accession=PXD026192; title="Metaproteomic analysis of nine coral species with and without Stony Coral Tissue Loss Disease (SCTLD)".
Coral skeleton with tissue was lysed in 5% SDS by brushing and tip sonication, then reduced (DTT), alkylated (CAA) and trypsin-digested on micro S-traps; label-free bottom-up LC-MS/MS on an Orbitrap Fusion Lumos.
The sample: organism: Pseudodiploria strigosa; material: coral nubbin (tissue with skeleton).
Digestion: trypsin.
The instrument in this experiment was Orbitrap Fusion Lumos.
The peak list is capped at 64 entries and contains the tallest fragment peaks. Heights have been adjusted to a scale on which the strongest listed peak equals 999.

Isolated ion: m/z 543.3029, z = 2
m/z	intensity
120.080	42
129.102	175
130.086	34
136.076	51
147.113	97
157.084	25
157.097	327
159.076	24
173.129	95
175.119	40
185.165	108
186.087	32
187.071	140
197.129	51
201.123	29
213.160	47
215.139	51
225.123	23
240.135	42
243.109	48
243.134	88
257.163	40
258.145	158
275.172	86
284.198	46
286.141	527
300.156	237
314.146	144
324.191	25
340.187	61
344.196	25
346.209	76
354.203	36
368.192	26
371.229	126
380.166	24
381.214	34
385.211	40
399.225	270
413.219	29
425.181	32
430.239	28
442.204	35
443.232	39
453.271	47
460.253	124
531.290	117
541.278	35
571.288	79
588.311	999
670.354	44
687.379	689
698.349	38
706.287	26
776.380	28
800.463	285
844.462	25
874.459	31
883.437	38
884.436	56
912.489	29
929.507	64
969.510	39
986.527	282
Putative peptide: GVELVGAGLDR (near certain)
PTMs: none
Bonds covered: 7 of 10
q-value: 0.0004
Residues the ladder does not order: G1-V2, G8-D10
Annotated peaks: y1+ 175.119, y4+ 460.253, y5+ 531.290, y6+ 588.311, y7+ 687.379, y7++ 344.196, y8+ 800.463, y9+ 929.507, b2+ 157.097, b3+ 286.141, b4+ 399.225, y6-NH3+ 571.288, y7-NH3+ 670.354, y9-NH3+ 912.489, b4-H2O+ 381.214, a2+ 129.102, a3+ 258.145, a4+ 371.229, int(LV-CO) 185.165, int(GAG) 186.087, int(LV) 213.160, int(EL-CO) 215.139, int(EL-H2O) 225.123, int(EL) 243.134